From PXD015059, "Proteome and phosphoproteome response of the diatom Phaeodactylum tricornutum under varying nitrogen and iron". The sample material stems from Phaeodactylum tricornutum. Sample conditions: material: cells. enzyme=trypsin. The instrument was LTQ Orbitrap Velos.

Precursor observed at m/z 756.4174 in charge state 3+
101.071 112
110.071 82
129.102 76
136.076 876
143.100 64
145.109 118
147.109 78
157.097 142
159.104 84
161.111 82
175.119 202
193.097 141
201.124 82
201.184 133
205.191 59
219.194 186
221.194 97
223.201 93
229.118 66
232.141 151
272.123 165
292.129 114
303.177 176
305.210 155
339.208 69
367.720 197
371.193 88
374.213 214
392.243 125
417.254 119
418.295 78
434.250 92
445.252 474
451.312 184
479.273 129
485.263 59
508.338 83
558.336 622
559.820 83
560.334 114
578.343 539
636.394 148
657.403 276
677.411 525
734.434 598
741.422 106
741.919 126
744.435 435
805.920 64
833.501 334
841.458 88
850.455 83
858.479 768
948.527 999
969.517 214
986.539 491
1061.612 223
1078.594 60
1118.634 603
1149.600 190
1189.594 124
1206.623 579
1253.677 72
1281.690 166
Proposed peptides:
* (itraq8)-SSVVGVDLGYQNSVIAAAGR: 99%
Modifications: an iTRAQ 8-plex tag on the N-terminus
Precursor mass error: +3.5 ppm
Bonds covered: 19 of 19
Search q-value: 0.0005
Taxon: Phaeodactylum tricornutum
Measured neutral mass: 2266.230 Da
Ion assignments: b7 948.527, imm. Y 136.076, y9 858.479, y6 558.336, b9 1118.634, b5 734.434, y12 1206.623, b3 578.343, b4 677.411, y10 986.539, y5 445.252, y8 744.435, b6 833.501, y7 657.403, b8 1061.612, y4 374.213, y10-NH3 969.517, y1 175.119, y11 1149.600, y3 303.177, b10 1281.690, int. GVD 272.123, tag ion 305.210, y2 232.141, int. VG 157.097, b2 479.273, b1 392.243, y12-NH3 1189.594, int. YQ 292.129, b3-H2O 560.334, imm. Q 101.071, y9-NH3 841.458, int. VGVD 371.193, int. DL-CO 201.124, int. VG-CO 129.102, int. DL 229.118, y10-NH3^2 485.263